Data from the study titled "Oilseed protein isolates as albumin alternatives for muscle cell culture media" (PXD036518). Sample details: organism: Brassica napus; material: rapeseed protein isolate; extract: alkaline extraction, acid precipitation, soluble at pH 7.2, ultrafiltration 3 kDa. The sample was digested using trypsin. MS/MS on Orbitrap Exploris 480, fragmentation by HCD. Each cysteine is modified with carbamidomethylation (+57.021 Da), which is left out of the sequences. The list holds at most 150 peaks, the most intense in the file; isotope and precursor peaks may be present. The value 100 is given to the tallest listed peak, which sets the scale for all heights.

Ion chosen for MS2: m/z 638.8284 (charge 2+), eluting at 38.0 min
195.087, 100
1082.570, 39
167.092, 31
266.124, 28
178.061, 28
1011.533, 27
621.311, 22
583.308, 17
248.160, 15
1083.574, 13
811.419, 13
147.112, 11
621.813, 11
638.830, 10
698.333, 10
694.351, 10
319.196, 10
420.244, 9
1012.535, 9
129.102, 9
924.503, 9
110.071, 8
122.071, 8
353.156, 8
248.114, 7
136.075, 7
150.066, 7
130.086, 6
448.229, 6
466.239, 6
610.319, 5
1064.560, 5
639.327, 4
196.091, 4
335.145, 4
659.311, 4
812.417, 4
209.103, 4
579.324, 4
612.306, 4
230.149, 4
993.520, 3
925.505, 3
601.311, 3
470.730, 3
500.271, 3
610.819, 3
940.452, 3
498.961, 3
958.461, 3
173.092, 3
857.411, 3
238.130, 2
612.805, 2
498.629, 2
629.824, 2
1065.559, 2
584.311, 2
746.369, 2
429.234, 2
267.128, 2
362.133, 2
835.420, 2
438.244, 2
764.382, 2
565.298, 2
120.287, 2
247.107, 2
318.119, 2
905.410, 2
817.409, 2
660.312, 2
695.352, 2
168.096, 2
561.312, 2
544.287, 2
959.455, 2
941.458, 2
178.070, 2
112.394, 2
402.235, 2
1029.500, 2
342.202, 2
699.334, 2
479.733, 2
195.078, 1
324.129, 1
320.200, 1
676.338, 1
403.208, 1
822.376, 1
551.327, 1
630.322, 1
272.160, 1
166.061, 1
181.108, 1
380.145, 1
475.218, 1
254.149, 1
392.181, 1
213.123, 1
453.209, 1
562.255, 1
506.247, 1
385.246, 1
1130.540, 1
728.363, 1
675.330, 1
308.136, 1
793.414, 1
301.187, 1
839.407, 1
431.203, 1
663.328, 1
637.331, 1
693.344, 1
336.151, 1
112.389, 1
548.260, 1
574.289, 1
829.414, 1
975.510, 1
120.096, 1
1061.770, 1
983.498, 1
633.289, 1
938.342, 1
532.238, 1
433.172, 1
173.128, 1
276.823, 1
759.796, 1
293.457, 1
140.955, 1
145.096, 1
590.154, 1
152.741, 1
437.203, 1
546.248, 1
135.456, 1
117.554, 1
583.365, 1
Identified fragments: 147.112 is y1; 248.160 is y2; 319.196 is y3; 420.244 is y4; 583.308 is y5; 698.333 is y6; 811.419 is y7; 924.503 is y8; 1011.533 is y9; 1082.570 is y10; 610.319 is y11^2+; 195.087 is b2; 266.124 is b3; 353.156 is b4; 466.239 is b5; 579.324 is b6; 694.351 is b7; 857.411 is b8; 958.461 is b9; 479.733 is b9^2+; 1029.500 is b10; 1130.540 is b11; 129.102 is y1-H2O; 130.086 is y1-NH3; 230.149 is y2-H2O; 301.187 is y3-H2O; 402.235 is y4-H2O; 565.298 is y5-H2O; 793.414 is y7-H2O; 993.520 is y9-H2O; 1064.560 is y10-H2O; 601.311 is y11-H2O^2+; 248.114 is b3-H2O; 335.145 is b4-H2O; 448.229 is b5-H2O; 561.312 is b6-H2O; 676.338 is b7-H2O; 839.407 is b8-H2O; 940.452 is b9-H2O; 470.730 is b9-H2O^2+; 506.247 is b10-H2O^2+; 167.092 is a2; 238.130 is a3; 438.244 is a5; 551.327 is a6; 829.414 is a8; 629.824 is prec-H2O^2+; 638.830 is prec^2+; 145.096 is internal TA-CO; 173.092 is internal TA; 181.108 is internal HA-CO; 209.103 is internal HA; 254.149 is internal ASL-H2O; 272.160 is internal ASL; 342.202 is internal LLD; 362.133 is internal DYT-H2O; 380.145 is internal DYT; 385.246 is internal ASLL; 392.181 is internal LDY; 429.234 is internal SLLD; 437.203 is internal YTAT; 110.071 is Imm-H; 136.075 is Imm-Y; 168.096 is a2 13C; 196.091 is b2 13C; 267.128 is b3 13C; 320.200 is y3 13C; 336.151 is b4-H2O 13C; 584.311 is y5 13C; 610.819 is y11^2+ 13C; 630.322 is prec-H2O^2+ 13C; 639.327 is prec^2+ 13C; 695.352 is b7 13C; 699.334 is y6 13C; 812.417 is y7 13C; 925.505 is y8 13C; 941.458 is b9-H2O 13C; 1012.535 is y9 13C; 1065.559 is y10-H2O 13C; 1083.574 is y10 13C
Top hit: GHASLLDYTATK
Confidence: 99%
Chemical formula: C56H89N15O19
Calculated monoisotopic mass: 1275.6459 Da
Bonds covered: 11 of 11
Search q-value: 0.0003
Residues whose order the peaks leave open: none